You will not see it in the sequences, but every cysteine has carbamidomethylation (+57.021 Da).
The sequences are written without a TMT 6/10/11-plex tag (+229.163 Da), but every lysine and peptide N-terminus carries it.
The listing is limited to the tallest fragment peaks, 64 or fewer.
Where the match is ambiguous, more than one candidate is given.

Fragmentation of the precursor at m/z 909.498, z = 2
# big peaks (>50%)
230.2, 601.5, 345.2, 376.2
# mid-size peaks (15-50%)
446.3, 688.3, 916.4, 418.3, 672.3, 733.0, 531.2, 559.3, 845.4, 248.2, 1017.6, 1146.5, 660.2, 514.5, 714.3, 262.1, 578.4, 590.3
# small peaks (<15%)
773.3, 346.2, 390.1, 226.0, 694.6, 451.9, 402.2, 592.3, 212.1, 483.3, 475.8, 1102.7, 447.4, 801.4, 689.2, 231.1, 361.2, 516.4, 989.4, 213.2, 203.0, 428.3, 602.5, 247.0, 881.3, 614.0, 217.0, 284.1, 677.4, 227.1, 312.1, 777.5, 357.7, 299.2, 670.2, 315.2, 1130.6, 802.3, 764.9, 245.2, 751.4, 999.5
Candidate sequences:
- DTIEIDTEAPQK - 99%
Mods: only the fixed ones | Theoretical neutral mass: 1816.9824 Da | Matched intensity: 49% | Source protein: Sodium/glucose cotransporter 1 (Slc5a1, Q8C3K6) | Location: 587-598 | Order not fixed by the main ion series: I5-D6, T7-E8, P10-Q11
Peak identities: y1 (376.2); y3 (601.5); y4 (672.3); y6 2+ (451.9); y8 (1130.6); b1 (345.2); b2 (446.3); b3 (559.3); b4 (688.3); b6 (916.4); b8 (1146.5); b2-H2O (428.3); b4-H2O (670.2); a2 (418.3); a4 (660.2); a5 (773.3); y5 or b5 (801.4); y7 or b7 (1017.6); b2 iso1 (447.4); y3 iso1 (602.5); b4 iso1 (689.2)

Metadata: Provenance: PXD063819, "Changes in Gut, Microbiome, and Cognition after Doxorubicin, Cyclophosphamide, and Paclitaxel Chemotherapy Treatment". Organism(s): Mus musculus. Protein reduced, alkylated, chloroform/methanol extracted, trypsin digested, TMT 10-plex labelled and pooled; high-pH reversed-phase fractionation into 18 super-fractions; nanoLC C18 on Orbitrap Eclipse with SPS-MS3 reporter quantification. Protease: trypsin. These spectra were measured on Orbitrap Eclipse. Fragment masses are of low resolution, good to about 0.5 m/z.